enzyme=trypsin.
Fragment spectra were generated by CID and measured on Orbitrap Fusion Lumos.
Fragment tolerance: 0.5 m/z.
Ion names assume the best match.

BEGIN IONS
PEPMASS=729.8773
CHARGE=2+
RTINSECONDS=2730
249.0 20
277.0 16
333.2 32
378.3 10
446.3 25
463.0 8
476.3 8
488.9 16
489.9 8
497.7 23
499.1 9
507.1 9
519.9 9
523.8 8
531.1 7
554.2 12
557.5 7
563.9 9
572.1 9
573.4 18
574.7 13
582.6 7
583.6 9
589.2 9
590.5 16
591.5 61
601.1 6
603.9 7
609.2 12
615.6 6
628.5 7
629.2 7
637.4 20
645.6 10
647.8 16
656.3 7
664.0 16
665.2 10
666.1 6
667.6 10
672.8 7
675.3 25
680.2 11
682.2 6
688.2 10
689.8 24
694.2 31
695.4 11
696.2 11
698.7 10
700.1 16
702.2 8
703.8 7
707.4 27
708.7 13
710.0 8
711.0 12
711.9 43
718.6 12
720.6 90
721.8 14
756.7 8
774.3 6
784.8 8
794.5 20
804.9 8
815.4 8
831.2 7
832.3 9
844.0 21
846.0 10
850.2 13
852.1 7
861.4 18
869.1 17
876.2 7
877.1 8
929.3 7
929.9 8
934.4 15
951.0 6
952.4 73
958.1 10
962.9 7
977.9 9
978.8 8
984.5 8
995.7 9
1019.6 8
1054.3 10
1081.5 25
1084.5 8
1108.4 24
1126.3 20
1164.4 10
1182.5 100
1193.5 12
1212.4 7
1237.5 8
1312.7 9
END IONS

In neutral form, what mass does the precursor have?
Evaluating 2 × (m/z − 1.00728) gives 1457.740 Da.

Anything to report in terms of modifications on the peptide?
No, nothing to report.

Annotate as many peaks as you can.
333.2 -> y3; 446.3 -> y4; 609.2 -> y5; 680.2 -> y6; 794.5 -> y7; 952.4 -> y9; 1081.5 -> y10; 1182.5 -> y11; 277.0 -> b2; 507.1 -> b4; 850.2 -> b8; 1312.7 -> b12; 934.4 -> y9-H2O; 832.3 -> b8-H2O; 1108.4 -> b10-H2O; 249.0 -> a2; 591.5 -> y11(2+) or y5-H2O; 720.6 -> precursor-H2O(2+)

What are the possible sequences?
YITEGTNAYISVK, 0.99

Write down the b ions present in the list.
b2, b4, b8 and b12.